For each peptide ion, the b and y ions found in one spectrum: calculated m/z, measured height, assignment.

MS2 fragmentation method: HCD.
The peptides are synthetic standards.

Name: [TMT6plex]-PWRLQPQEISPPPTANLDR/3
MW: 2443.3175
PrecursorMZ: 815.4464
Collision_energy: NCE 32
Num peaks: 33
175.119 33 y1
290.146 3 y2
335.205 2 b3²⁺
393.709 7 y7²⁺
403.230 2 y3
442.235 39 y8²⁺
455.777 13 b5²⁺
490.762 57 y9²⁺
504.303 4 b6²⁺
517.273 2 y4
534.278 7 y10²⁺
568.332 13 b7²⁺
588.310 3 y5
632.854 89 b8²⁺
689.396 48 b9²⁺
732.912 100 b10²⁺
767.897 6 y14²⁺
781.438 7 b11²⁺
786.410 25 y7
829.964 2 b12²⁺
883.463 38 y8
910.546 12 b5
929.015 4 b14²⁺
964.533 2 b15²⁺
980.516 55 y9
1021.555 5 b16²⁺
1067.548 29 y10
1135.610 11 b18²⁺
1180.632 9 y11
1264.700 5 b8
1309.675 4 y12
1464.816 9 b10
1534.786 2 y14

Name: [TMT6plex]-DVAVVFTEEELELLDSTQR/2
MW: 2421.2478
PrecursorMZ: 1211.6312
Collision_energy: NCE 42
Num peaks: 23
175.119 22 y1
303.178 5 y2
345.197 85 b1
404.225 4 y3
444.266 55 b2
491.257 63 y4
515.303 100 b3
606.284 6 y5
614.371 58 b4
713.440 28 b5
719.368 3 y6
832.452 7 y7
860.508 8 b6
1074.579 5 y9
1090.598 1 b8
1203.622 2 y10
1219.641 1 b9
1332.664 3 y11
1348.683 2 b10
1461.767 1 b11
1562.754 2 y13
1709.823 1 y14
1808.891 1 y15

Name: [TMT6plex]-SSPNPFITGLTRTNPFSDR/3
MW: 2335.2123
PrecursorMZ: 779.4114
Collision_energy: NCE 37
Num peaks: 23
175.119 100 y1
290.146 5 y2
317.202 23 b1
377.178 4 y3
404.234 35 b2
496.749 1 y8²⁺
547.273 2 y9²⁺
615.330 72 b4
621.299 11 y5
632.326 2 y11²⁺
682.849 2 y12²⁺
712.383 1 b5
735.342 4 y6
750.922 2 b12²⁺
836.390 7 y7
859.451 15 b6
861.452 6 y15²⁺
967.000 7 y17²⁺
972.535 3 b7
1010.516 3 y18²⁺
1073.583 4 b8
1081.558 8 b18²⁺
1130.604 1 b9

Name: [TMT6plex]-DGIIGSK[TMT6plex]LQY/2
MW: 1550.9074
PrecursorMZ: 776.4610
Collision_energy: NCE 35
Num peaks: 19
182.081 2 y1
310.140 3 y2
345.197 84 b1
402.219 61 b2
515.303 100 b3
565.353 66 b7²⁺
621.895 57 b8²⁺
628.387 50 b4
685.408 21 b5
685.924 73 b9²⁺
772.440 13 b6
780.482 12 y4
867.514 9 y5
924.535 42 y6
1037.619 25 y7
1129.698 3 b7
1150.703 4 y8
1207.725 21 y9
1242.782 1 b8

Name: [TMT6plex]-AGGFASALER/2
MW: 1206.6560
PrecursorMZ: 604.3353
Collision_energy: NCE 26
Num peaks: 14
175.119 100 y1
301.207 39 b1
358.229 7 b2
415.250 7 b3
562.319 15 b4
575.315 7 y5
633.356 16 b5
646.352 9 y6
720.388 14 b6
791.425 57 b7
793.420 9 y7
904.509 44 b8
907.463 47 y9
1033.552 83 b9

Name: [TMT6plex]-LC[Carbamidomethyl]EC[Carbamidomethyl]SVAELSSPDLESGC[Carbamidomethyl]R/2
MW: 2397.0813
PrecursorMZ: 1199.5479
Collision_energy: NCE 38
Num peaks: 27
175.119 19 y1
335.150 3 y2
343.254 40 b1
392.171 9 y3
479.203 54 y4
503.285 23 b2
608.246 9 y5
632.328 26 b3
721.330 100 y6
792.358 27 b4
836.357 4 y7
879.390 37 b5
933.409 27 y8
978.459 30 b6
1020.441 13 y9
1049.496 26 b7
1107.474 16 y10
1178.538 35 b8
1220.558 16 y11
1291.622 13 b9
1349.600 6 y12
1378.654 8 b10
1420.637 14 y13
1465.686 4 b11
1519.706 3 y14
1606.738 3 y15
1677.766 3 b13

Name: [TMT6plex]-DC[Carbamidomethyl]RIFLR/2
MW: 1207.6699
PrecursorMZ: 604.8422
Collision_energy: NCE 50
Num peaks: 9
175.119 100 y1
288.203 8 y2
345.197 47 b1
387.710 1 b4²⁺
432.747 5 y6²⁺
435.271 17 y3
505.228 20 b2
548.355 20 y4
661.329 4 b3

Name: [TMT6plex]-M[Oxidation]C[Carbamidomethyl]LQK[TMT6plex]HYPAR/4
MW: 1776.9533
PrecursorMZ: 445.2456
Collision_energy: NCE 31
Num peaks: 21
172.108 4 y3²⁺
175.119 40 y1
246.156 5 y2
253.640 3 y4²⁺
322.169 17 y5²⁺
343.209 100 y3
377.206 5 b1
424.903 20 b6³⁺
467.926 3 y9³⁺
479.258 5 b7³⁺
500.798 25 y6²⁺
506.272 47 y4
537.236 18 b2
564.827 17 y7²⁺
568.322 29 b5²⁺
621.369 3 y8²⁺
636.852 12 b6²⁺
643.331 21 y5
650.320 9 b3
701.385 3 y9²⁺
778.379 2 b4

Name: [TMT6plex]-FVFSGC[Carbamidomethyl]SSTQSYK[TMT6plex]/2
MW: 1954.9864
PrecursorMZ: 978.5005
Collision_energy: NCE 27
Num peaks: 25
376.276 70 y1
377.239 88 b1
476.307 100 b2
539.339 32 y2
623.375 62 b3
626.371 45 y3
710.407 38 b4
740.851 4 y11²⁺
754.430 18 y4
767.429 14 b5
790.385 5 y12²⁺
855.477 16 y5
927.460 20 b6
942.509 20 y6
1014.492 14 b7
1029.541 23 y7
1101.524 7 b8
1189.572 9 y8
1202.571 7 b9
1246.594 25 y9
1330.630 9 b10
1333.625 27 y10
1417.662 11 b11
1480.694 32 y11
1579.762 18 y12

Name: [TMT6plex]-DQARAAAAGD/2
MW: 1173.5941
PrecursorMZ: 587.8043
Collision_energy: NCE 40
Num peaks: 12
134.045 36 y1
191.066 62 y2
262.103 20 y3
345.197 74 b1
421.738 20 b6²⁺
457.256 47 b7²⁺
473.256 30 b2
492.775 36 b8²⁺
521.286 33 b9²⁺
544.293 34 b3
702.353 28 y8
830.411 100 y9

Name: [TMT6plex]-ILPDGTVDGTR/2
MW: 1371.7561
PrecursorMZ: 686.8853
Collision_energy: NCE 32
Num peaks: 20
175.119 14 y1
276.167 1 y2
333.188 100 y3
343.254 55 b1
448.215 4 y4
456.338 58 b2
459.220 3 y9²⁺
515.762 2 y10²⁺
547.283 1 y5
668.418 41 b4
705.353 60 y7
725.440 3 b5
820.380 4 y8
826.487 8 b6
917.432 49 y9
925.556 5 b7
1030.516 27 y10
1040.583 38 b8
1097.604 2 b9
1198.652 4 b10

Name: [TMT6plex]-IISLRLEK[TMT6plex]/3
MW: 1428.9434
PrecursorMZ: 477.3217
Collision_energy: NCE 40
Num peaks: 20
253.163 17 y2²⁺
309.705 2 y3²⁺
343.254 66 b1
376.276 86 y1
387.755 4 y4²⁺
406.781 34 b5²⁺
444.297 6 y5²⁺
456.338 61 b2
463.323 1 b6²⁺
487.813 11 y6²⁺
505.318 89 y2
527.845 15 b7²⁺
543.370 100 b3
544.355 51 y7²⁺
618.402 81 y3
656.454 22 b4
774.503 2 y4
974.620 4 y6
1054.682 2 b7
1087.704 5 y7

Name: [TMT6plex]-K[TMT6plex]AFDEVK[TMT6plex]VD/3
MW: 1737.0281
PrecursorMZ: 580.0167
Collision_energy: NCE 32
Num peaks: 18
233.113 2 y2
294.218 13 b1²⁺
329.736 11 b2²⁺
403.270 15 b3²⁺
460.784 100 b4²⁺
525.305 32 b5²⁺
574.839 17 b6²⁺
587.428 3 b1
590.371 17 y3
689.440 10 y4
753.468 2 b7²⁺
818.482 23 y5
920.561 4 b4
933.509 7 y6
1049.603 3 b5
1080.578 2 y7
1148.672 3 b6
1151.615 4 y8